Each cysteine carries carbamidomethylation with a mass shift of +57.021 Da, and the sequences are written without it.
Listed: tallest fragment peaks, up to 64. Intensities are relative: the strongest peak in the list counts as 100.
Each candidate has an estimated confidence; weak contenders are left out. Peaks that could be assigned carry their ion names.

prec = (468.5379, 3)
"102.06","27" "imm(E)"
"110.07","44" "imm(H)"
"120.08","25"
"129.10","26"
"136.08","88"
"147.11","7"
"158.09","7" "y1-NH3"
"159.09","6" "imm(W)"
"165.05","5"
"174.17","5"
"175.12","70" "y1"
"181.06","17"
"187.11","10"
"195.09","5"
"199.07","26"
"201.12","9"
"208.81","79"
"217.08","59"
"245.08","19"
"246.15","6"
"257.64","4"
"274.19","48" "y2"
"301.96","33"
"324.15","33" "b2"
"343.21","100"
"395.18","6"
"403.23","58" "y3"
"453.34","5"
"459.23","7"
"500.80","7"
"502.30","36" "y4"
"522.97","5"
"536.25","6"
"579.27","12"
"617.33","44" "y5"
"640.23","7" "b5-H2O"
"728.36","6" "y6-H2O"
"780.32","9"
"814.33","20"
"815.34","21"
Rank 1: WHSCSEDVEVR
Certainty: 0.99
Formula: C58H86N18O21S | Calculated mass: 1402.5936 Da | Precursor mass error: -1.2 ppm | Backbone bonds with an ion: 6 of 10

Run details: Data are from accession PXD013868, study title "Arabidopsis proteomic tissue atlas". The sample was taken from Arabidopsis thaliana. Sample conditions: strain: Columbia-0; genotype: wild type. Enzymatic digestion was performed using trypsin. Acquisition: HCD on Q Exactive HF.